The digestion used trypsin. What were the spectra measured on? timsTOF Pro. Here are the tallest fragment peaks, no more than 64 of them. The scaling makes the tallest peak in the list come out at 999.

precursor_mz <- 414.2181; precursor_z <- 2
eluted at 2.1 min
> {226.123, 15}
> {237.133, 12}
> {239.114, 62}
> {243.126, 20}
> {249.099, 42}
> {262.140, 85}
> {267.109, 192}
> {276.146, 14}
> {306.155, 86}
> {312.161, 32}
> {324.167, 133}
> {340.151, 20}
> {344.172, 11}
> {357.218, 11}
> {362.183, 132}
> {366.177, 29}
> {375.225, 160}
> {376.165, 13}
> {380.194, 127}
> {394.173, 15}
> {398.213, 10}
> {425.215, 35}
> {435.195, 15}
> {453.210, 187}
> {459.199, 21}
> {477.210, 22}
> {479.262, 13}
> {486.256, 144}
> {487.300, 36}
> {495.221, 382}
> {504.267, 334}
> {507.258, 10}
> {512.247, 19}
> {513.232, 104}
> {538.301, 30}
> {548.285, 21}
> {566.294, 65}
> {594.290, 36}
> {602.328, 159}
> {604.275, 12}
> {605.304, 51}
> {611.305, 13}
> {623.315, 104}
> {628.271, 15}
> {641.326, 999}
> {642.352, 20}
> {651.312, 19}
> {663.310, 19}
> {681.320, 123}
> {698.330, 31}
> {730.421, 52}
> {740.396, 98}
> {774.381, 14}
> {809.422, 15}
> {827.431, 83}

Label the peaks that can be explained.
[(237.133, "internal VH"), (239.114, "internal HE-28"), (249.099, "internal HE-18"), (262.140, "y(2)"), (267.109, "internal HE"), (306.155, "b(3)-18"), (312.161, "y(5)-18^2"), (324.167, "b(3)"), (357.218, "y(3)-18"), (362.183, "internal HEL-18"), (366.177, "internal VHE"), (375.225, "y(3)"), (380.194, "internal HEL"), (425.215, "a(4)"), (435.195, "b(4)-18"), (453.210, "b(4)"), (479.262, "internal VHEL"), (486.256, "y(4)-18"), (495.221, "internal HELD"), (504.267, "y(4)"), (538.301, "a(5)"), (548.285, "b(5)-18"), (566.294, "b(5)"), (623.315, "y(5)-18"), (641.326, "y(5)"), (663.310, "b(6)-18"), (681.320, "b(6)"), (740.396, "y(6)"), (827.431, "prec")]

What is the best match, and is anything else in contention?
SVHELDK
Confidence in the match: 99%

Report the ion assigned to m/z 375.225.
The signal at m/z 375.225 is annotated y(3): the last 3 residues (LDK), charge 1+.

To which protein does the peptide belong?
Myosin heavy chain (EDS130_LOCUS12759, A0A814DMT6, Adineta ricciae), residues 1665 to 1671 (other genes whose proteins hold it: 9).

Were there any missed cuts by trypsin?
No, none.